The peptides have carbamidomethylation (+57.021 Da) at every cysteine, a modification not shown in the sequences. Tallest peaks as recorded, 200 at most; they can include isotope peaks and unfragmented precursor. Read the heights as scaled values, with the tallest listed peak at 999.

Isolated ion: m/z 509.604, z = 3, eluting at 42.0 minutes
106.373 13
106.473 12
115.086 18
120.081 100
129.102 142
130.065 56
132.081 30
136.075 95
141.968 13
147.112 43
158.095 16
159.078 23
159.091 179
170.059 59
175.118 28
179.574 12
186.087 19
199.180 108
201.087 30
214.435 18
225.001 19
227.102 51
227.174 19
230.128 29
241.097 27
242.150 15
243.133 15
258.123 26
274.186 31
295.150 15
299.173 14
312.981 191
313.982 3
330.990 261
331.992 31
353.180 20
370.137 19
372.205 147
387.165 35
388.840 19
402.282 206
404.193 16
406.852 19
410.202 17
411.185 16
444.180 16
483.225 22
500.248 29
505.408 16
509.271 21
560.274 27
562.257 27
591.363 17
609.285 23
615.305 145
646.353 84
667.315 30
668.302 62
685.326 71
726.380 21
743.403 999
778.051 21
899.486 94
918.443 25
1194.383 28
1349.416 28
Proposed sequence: WAELQGVPEDVRK, very high
Elemental formula: C68H107N19O21
Monoisotopic mass: 1525.7889 Da
Explained intensity: 57%
Bond coverage: 9 of 12
Observed mass: 1525.790 Da
Order not shown by the fragments: W1-A2, E9-D10, V11-R12
Annotated peaks:
743.403  y6
402.282  y3
159.091  imm W
372.205  y6²⁺
129.102  y1-H2O
899.486  y8
646.353  y5
685.326  b6
668.302  b6-NH3
227.102  internal PE
147.112  y1
387.165  b3
201.087  internal AE
667.315  b6-H2O
500.248  b4
230.128  a2
258.123  b2
726.380  y6-NH3
186.087  internal QG
243.133  internal EL
242.150  internal LQ

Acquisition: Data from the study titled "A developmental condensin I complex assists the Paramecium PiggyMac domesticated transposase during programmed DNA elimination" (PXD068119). Sampled organism(s): Paramecium tetraurelia. Digestion of the proteins employed trypsin. Measurements were performed with timsTOF Pro 2 as the instrument.